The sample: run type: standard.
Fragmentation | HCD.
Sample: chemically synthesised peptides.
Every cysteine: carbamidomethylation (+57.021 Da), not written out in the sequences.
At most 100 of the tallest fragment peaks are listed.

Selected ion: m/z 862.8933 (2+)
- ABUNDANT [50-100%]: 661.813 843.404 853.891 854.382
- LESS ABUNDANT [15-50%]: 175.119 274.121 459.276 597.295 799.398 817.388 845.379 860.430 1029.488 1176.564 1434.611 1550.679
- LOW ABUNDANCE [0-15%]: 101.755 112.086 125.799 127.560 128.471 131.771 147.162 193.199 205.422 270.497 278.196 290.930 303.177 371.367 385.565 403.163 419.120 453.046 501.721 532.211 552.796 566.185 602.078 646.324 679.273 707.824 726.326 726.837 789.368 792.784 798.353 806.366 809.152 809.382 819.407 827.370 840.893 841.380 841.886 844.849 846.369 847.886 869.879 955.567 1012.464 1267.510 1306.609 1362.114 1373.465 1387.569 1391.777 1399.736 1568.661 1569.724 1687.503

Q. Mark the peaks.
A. 112.086 imm(R-NH3), 175.119 y1, 274.121 b2, 303.177 y2, 403.163 b3, 419.120 internal CEE, 459.276 y3, 532.211 b4, 597.295 y9^2, 661.813 y10^2, 679.273 b5, 726.326 y11^2, 843.404 y7-NH3, 853.891 parent-H2O^2, 854.382 parent-NH3^2, 860.430 y7, 1029.488 y8-NH3, 1176.564 y9-NH3, 1550.679 b12

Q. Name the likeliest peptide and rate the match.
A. LCEEFWGSQERQR, 0.99